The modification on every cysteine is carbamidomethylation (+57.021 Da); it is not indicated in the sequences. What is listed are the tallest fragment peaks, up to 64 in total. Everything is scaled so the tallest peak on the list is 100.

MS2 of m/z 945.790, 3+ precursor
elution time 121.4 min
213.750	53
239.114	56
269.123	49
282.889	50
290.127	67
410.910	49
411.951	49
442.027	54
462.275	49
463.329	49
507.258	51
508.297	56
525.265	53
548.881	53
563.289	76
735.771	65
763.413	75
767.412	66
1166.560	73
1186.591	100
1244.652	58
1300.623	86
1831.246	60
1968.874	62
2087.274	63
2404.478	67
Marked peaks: y4 (507.26), y6 +FL (767.41), y10 (1186.59), y11 +N (1300.62), b2 +HT (239.11), b6 (563.29), b8 +LS (763.41), b12 (1166.56), internal GPN (269.12)
Proposed peptides:
* HTGPGILSM(+15.99)ANAGPNTNGSQFFLCTVK | 90%
Mods: oxidation on M9
Explained intensity: 40%
Backbone bonds with an ion: 8 of 26
Source protein: Peptidyl-prolyl cis-trans isomerase (LOC115592636, A0A671YKH6)
Location: 92-118
Protein's organism: Sparus aurata
Neutral mass: 2834.348 Da

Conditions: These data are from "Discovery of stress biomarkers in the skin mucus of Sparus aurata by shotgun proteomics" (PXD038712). Species sampled: Sparus aurata. Sample details: material: skin mucus; treatment: hypoxia. Peptides were produced with trypsin as the protease. The mass spectrometer was Q Exactive.